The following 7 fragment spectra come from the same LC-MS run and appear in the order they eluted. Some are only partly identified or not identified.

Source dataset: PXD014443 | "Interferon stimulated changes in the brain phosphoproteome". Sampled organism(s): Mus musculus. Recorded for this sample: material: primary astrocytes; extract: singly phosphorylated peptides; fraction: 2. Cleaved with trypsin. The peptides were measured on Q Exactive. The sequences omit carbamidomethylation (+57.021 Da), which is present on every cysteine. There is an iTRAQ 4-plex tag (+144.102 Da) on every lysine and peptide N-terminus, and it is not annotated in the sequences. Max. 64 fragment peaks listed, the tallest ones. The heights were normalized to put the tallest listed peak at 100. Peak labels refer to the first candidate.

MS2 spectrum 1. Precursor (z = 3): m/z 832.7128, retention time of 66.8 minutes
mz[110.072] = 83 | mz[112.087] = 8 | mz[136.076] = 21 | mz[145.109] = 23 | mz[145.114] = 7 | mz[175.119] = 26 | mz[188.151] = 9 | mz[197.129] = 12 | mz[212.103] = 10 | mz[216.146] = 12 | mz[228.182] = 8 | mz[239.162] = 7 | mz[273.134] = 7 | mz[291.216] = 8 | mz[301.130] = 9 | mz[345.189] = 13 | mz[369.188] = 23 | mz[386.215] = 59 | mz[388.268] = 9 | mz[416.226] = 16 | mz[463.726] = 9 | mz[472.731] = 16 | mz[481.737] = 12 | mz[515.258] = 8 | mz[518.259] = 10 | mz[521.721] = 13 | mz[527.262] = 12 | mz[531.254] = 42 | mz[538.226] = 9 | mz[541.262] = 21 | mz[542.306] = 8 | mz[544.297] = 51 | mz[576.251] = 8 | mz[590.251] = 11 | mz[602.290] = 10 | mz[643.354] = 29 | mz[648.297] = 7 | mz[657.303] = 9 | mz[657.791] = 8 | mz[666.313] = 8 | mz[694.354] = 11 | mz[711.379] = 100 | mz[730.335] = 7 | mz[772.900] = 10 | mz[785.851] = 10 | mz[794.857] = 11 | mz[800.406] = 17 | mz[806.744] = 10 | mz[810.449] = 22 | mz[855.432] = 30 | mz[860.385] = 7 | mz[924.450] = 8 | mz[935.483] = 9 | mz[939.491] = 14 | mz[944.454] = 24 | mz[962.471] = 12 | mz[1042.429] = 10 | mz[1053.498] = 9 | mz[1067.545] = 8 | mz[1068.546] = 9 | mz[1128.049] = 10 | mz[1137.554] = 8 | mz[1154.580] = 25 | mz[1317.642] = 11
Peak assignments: 175.119 -> y1 +R, 386.215 -> y3 +PN, 515.258 -> y4 +E, 711.379 -> y6 +PV, 810.449 -> y7 +V, 939.491 -> y8 +E, 1067.545 -> y9 +Q, 1154.580 -> y10 +S, 1317.642 -> y11 +Y, 1042.429 -> b8, 521.721 -> b8++, 590.251 -> b9++ +H, 369.188 -> y3-NH3, 694.354 -> y6-NH3, 1137.554 -> y10-NH3, 544.297 -> b4-H3PO4, 944.454 -> b8-H3PO4, 472.731 -> b8-H3PO4++, 541.262 -> b9-H3PO4++, 666.313 -> b11-H3PO4++, 730.335 -> b12-H3PO4++, 794.857 -> b13-H3PO4++, 197.129 -> internal-VP, 212.103 -> internal-PN, 273.134 -> internal-HY-CO, 301.130 -> internal-HY, 538.226 -> internal-PSTDH, 110.072 -> immonium H, 112.087 -> immonium R-NH3, 136.076 -> immonium Y, 145.109 -> whole tag, 1068.546 -> y9 M+1
First choice: SRSS(+79.97)PSTDHYSQEVPVEPNR (60%); S(+79.97)RSSPSTDHYSQEVPVEPNR (15%); SRS(+79.97)SPSTDHYSQEVPVEPNR (10%); SRSSPS(+79.97)TDHYSQEVPVEPNR (5%)
Protein's organism: Mus musculus | Observed mass: 2495.117 Da

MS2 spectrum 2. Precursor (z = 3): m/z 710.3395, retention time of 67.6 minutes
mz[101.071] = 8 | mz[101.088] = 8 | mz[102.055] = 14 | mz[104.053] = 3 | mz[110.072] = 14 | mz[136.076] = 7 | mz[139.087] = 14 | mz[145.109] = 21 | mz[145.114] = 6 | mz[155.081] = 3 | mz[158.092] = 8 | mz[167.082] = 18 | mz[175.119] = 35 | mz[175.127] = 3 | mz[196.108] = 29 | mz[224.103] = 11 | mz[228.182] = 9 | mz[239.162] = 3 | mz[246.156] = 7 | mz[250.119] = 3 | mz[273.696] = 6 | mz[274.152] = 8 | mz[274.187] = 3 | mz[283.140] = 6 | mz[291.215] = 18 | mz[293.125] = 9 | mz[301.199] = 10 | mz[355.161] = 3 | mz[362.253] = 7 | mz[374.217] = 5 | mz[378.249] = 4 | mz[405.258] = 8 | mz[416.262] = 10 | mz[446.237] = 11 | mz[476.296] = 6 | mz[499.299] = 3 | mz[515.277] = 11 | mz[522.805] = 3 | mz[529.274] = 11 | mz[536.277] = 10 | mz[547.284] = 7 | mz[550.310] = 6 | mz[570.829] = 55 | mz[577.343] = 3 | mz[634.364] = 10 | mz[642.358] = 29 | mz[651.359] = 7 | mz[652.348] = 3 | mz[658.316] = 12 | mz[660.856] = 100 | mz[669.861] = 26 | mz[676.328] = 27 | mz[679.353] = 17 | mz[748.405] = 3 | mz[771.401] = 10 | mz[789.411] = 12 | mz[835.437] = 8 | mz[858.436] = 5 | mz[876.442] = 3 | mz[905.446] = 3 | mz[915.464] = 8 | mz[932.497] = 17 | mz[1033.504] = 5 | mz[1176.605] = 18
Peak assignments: 291.215 -> y1 +K, 405.258 -> y2 +N, 476.296 -> y3 +A, 577.343 -> y4 +T, 634.364 -> y5 +G, 748.405 -> y6 +N, 835.437 -> y7 +S, 932.497 -> y8 +P, 515.277 -> y9++ +P, 274.152 -> b1 +E, 446.237 -> b3 +TA, 547.284 -> b4 +T, 676.328 -> b5 +E, 789.411 -> b6 +L, 876.442 -> b7 +S, 274.187 -> y1-NH3, 529.274 -> b4-H2O, 658.316 -> b5-H2O, 771.401 -> b6-H2O, 858.436 -> b7-H2O, 915.464 -> b8-H2O, 246.156 -> a1, 102.055 -> immonium E, 145.109 -> whole tag
First choice: ETATELSGS(+79.97)PPSNGTANK (98%)
Mods: phosphorylation on S9 | Calculated monoisotopic mass: 2127.9929 Da | Share of listed intensity explained: 32% | Observed mass: 2127.997 Da

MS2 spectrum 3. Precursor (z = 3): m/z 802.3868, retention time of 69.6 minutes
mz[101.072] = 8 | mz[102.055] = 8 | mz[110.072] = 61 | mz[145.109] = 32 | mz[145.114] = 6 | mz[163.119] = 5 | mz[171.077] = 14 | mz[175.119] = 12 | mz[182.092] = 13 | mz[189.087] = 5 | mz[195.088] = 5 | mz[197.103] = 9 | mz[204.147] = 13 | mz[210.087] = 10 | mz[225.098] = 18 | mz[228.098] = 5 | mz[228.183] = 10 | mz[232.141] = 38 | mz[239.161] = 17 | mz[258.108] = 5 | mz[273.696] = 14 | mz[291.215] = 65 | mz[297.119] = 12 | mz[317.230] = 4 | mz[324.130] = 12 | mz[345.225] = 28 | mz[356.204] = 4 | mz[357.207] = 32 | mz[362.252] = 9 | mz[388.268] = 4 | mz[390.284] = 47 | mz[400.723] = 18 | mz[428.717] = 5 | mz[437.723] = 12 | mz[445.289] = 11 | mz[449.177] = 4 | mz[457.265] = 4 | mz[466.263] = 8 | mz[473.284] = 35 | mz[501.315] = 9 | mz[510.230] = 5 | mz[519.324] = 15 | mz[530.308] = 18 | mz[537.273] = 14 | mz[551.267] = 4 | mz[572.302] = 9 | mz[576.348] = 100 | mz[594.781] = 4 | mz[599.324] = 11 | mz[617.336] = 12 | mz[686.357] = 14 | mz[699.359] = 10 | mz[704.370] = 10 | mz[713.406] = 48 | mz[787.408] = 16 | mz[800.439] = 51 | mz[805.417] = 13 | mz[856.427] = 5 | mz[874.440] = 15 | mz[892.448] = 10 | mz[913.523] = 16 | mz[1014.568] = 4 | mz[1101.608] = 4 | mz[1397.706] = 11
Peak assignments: 291.215 -> y1 +K, 390.284 -> y2 +V, 519.324 -> y3 +E, 576.348 -> y4 +G, 713.406 -> y5 +H, 357.207 -> y5++, 800.439 -> y6 +S, 400.723 -> y6++, 913.523 -> y7 +L, 457.265 -> y7++, 1014.568 -> y8 +T, 1101.608 -> y9 +S, 232.141 -> b1 +S, 345.225 -> b2 +I, 473.284 -> b3 +Q, 530.308 -> b4 +G, 617.336 -> b5 +S, 704.370 -> b6 +S, 805.417 -> b7 +T, 892.448 -> b8 +S, 501.315 -> y3-H2O, 599.324 -> b5-H2O, 686.357 -> b6-H2O, 787.408 -> b7-H2O, 874.440 -> b8-H2O, 204.147 -> a1, 317.230 -> a2, 445.289 -> a3, 171.077 -> internal-ST-H2O, 189.087 -> internal-ST, 195.088 -> internal-HG, 197.103 -> internal-SH-CO, 225.098 -> internal-SH, 324.130 -> internal-HGE, 101.072 -> immonium Q, 102.055 -> immonium E, 110.072 -> immonium H, 145.109 -> whole tag
First choice: SIQGSSTSSS(+79.97)ASSTLSHGEVK (40%); SIQGSSTSS(+79.97)SASSTLSHGEVK (25%); SIQGSSTSSSAS(+79.97)STLSHGEVK (20%); SIQGSSTS(+79.97)SSASSTLSHGEVK (5%)
Protein's organism: Mus musculus | Observed mass: 2404.139 Da

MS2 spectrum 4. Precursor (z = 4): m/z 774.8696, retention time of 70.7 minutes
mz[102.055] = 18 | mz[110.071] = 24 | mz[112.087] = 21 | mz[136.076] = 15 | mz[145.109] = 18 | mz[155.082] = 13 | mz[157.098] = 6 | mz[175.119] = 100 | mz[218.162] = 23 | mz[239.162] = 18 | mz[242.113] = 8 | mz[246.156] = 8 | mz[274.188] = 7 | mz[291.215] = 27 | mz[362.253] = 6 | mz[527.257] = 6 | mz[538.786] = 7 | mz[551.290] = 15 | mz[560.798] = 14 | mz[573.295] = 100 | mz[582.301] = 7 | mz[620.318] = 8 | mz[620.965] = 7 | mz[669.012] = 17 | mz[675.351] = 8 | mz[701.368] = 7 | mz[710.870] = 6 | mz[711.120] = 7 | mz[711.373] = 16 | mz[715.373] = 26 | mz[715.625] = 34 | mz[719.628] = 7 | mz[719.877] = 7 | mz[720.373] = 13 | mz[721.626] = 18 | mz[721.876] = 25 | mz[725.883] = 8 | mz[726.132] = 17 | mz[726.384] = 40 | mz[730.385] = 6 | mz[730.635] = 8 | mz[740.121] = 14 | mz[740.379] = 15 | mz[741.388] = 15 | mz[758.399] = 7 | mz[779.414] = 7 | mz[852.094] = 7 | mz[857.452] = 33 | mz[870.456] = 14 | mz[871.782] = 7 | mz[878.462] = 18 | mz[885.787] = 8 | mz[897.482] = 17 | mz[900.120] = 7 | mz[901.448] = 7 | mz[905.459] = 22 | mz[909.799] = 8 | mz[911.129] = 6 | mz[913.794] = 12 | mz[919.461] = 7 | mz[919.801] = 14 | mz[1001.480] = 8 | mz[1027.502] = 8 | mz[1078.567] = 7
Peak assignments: 175.119 -> y1 +R, 701.368 -> y6, 897.482 -> y8 +PV, 246.156 -> b1 +T, 551.290 -> b4 +GTF, 538.786 -> b9++, 560.798 -> y11-H3PO4++, 779.414 -> y15-H3PO4++, 878.462 -> y17-H3PO4++, 620.318 -> b5-H2O, 573.295 -> b10-H3PO4++, 218.162 -> a1, 242.113 -> internal-PGS, 527.257 -> internal-PGSER, 102.055 -> immonium E, 112.087 -> immonium R-NH3, 145.109 -> whole tag
First choice: TGTFSPQRGS(+79.97)PTPSPRPGS(+79.97)PVPGSERR (55%); TGTFSPQRGSPT(+79.97)PSPRPGS(+79.97)PVPGSERR (10%); TGTFSPQRGS(+79.97)PTPS(+79.97)PRPGSPVPGSERR (10%); TGTFS(+79.97)PQRGSPTPSPRPGS(+79.97)PVPGSERR (10%)
Protein's organism: Mus musculus | Observed mass: 3095.449 Da

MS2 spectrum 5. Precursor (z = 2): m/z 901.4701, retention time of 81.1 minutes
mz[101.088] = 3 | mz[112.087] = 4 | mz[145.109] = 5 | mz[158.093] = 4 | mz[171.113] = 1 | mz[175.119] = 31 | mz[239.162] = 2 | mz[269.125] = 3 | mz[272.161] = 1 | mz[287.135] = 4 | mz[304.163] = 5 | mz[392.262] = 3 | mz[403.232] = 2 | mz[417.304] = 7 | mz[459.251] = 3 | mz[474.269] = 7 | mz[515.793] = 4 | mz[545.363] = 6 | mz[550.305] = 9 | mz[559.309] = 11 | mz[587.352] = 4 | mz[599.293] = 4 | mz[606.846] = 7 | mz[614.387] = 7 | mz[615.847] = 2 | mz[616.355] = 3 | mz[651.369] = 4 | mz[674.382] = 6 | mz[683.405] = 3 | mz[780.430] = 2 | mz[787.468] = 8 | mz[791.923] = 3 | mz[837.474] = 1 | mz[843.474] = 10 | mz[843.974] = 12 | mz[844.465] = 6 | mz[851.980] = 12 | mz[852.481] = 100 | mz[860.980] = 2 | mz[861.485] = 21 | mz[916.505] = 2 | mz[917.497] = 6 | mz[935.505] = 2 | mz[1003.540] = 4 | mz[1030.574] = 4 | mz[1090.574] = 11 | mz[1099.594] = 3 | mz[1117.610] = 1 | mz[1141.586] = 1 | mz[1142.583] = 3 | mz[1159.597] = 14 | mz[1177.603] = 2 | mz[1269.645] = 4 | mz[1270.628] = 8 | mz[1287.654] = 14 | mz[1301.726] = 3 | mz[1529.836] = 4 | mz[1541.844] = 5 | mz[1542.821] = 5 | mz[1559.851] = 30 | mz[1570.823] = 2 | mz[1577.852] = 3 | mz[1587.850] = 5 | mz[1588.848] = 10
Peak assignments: 175.119 -> y1 +R, 304.163 -> y2 +E, 403.232 -> y3 +V, 474.269 -> y4 +A, 587.352 -> y5 +L, 674.382 -> y6 +S, 787.468 -> y7 +I, 916.505 -> y8 +E, 1003.540 -> y9 +S, 1090.574 -> y10 +S, 417.304 -> b1 +K, 545.363 -> b2 +Q, 158.093 -> y1-NH3, 287.135 -> y2-NH3, 1159.597 -> y11-H3PO4, 1287.654 -> y12-H3PO4, 614.387 -> b3-H3PO4, 917.497 -> b6-H3PO4, 459.251 -> b6-H3PO4++, 1030.574 -> b7-H3PO4, 515.793 -> b7-H3PO4++, 1117.610 -> b8-H3PO4, 559.309 -> b8-H3PO4++, 599.293 -> b8-H2O++, 615.847 -> b9-H3PO4++, 1301.726 -> b10-H3PO4, 651.369 -> b10-H3PO4++, 1529.836 -> b12-H3PO4, 852.481 -> parent-H3PO4++, 171.113 -> internal-AV, 272.161 -> internal-SLA, 112.087 -> immonium R-NH3, 145.109 -> whole tag
First choice: KQS(+79.97)SSEISLAVER (98%)
Mods: phosphorylation on S3 | Calculated monoisotopic mass: 1800.9226 Da | Share of listed intensity explained: 61% | Protein's organism: Mus musculus | Observed mass: 1800.926 Da

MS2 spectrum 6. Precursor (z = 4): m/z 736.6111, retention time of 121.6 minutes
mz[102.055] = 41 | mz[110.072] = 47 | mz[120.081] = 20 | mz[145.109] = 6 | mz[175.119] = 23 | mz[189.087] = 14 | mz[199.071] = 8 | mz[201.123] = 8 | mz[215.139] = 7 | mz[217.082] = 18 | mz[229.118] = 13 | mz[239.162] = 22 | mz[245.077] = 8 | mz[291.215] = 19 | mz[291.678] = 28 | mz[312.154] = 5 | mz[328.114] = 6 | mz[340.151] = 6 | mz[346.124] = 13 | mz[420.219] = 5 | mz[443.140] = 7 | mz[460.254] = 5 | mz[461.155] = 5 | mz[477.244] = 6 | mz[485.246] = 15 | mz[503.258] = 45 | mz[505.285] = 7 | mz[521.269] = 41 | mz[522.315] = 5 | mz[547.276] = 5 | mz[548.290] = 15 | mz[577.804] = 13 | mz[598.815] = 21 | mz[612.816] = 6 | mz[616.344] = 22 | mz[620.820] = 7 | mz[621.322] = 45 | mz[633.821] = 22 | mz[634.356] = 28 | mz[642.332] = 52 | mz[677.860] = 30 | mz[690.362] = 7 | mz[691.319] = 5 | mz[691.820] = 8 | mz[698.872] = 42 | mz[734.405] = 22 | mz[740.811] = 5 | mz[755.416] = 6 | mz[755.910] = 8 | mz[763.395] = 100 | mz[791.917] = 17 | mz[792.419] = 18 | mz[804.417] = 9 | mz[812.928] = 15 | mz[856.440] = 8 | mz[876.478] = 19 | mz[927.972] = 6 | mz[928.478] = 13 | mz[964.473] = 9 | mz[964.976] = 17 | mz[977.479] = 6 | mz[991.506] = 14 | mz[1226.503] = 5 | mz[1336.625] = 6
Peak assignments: 175.119 -> y1 +R, 291.678 -> y5++, 691.319 -> y12++, 420.219 -> b3 +TSS, 521.269 -> b4 +T, 634.356 -> b5 +L, 763.395 -> b6 +E, 876.478 -> b7 +I, 991.506 -> b8 +D, 1336.625 -> b11 +TED, 548.290 -> y10-H3PO4++, 598.815 -> y11-H3PO4++, 642.332 -> y12-H3PO4++, 698.872 -> y13-H3PO4++, 755.416 -> y14-H3PO4++, 812.928 -> y15-H3PO4++, 927.972 -> y17-H3PO4++, 503.258 -> b4-H2O, 616.344 -> b5-H2O, 189.087 -> internal-ST, 199.071 -> internal-DT-H2O, 201.123 -> internal-IS, 215.139 -> internal-TL, 217.082 -> internal-DT, 229.118 -> internal-ID, 245.077 -> internal-ED, 328.114 -> internal-DTE-H2O, 346.124 -> internal-DTE, 461.155 -> internal-DTED, 102.055 -> immonium E, 145.109 -> whole tag, 691.820 -> y12++ M+1, 928.478 -> y17-H3PO4++ M+1
First choice: TSSTLEIDTEDLISTSSRNS(+79.97)PPRGR (50%); TSSTLEIDTEDLISTSS(+79.97)RNSPPRGR (25%); TSSTLEIDTEDLISTS(+79.97)SRNSPPRGR (20%)
Protein's organism: Mus musculus | Observed mass: 2942.415 Da

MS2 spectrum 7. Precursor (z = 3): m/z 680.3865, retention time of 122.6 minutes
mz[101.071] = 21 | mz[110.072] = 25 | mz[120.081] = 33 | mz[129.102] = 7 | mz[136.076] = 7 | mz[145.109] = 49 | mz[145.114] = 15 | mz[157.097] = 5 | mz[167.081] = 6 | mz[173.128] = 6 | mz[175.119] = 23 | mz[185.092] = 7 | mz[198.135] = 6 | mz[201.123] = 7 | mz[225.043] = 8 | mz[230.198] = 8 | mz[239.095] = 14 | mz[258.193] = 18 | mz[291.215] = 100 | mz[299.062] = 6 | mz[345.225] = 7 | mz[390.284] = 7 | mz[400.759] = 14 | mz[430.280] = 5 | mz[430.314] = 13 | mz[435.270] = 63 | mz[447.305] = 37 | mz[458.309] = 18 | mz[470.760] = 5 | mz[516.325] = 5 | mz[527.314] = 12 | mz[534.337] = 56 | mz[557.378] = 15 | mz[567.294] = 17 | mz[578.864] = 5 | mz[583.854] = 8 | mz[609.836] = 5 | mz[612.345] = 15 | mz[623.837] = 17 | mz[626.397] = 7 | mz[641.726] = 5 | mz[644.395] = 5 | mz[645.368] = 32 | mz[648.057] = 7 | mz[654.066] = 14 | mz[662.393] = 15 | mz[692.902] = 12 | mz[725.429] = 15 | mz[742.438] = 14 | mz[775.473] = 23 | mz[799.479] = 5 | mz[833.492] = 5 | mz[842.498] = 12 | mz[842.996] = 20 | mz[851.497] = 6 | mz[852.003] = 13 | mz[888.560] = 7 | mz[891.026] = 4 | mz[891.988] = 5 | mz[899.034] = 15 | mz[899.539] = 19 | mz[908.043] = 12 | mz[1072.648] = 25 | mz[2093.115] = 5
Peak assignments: 291.215 -> y1 +K, 390.284 -> y2 +V, 447.305 -> y3 +G, 534.337 -> y4 +S, 662.393 -> y5 +Q, 775.473 -> y6 +L, 888.560 -> y7 +L, 1072.648 -> y9 +PS, 258.193 -> b1 +L, 345.225 -> b2 +S, 458.309 -> b3 +L, 557.378 -> b4 +V, 400.759 -> b6++ +SR, 430.280 -> y3-NH3, 516.325 -> y4-H2O, 645.368 -> y5-NH3, 692.902 -> y12-H3PO4++, 742.438 -> y13-H3PO4++, 842.498 -> y15-H3PO4++, 626.397 -> b5-H2O, 435.270 -> b7-H3PO4++, 527.314 -> b9-H3PO4++, 567.294 -> b9-H2O++, 583.854 -> b10-H3PO4++, 623.837 -> b10-H2O++, 230.198 -> a1, 430.314 -> a3, 129.102 -> internal-GV-CO, 157.097 -> internal-GV, 167.081 -> internal-PS-H2O, 173.128 -> internal-SL-CO, 185.092 -> internal-PS, 201.123 -> internal-SL, 101.071 -> immonium Q, 145.109 -> whole tag, 842.996 -> y15-H3PO4++ M+1
First choice: LSLVSRS(+79.97)PSLLQSGVK (98%)
Mods: phosphorylation on S7 | Calculated monoisotopic mass: 2038.1431 Da | Share of listed intensity explained: 70% | Protein's organism: Mus musculus | Observed mass: 2038.138 Da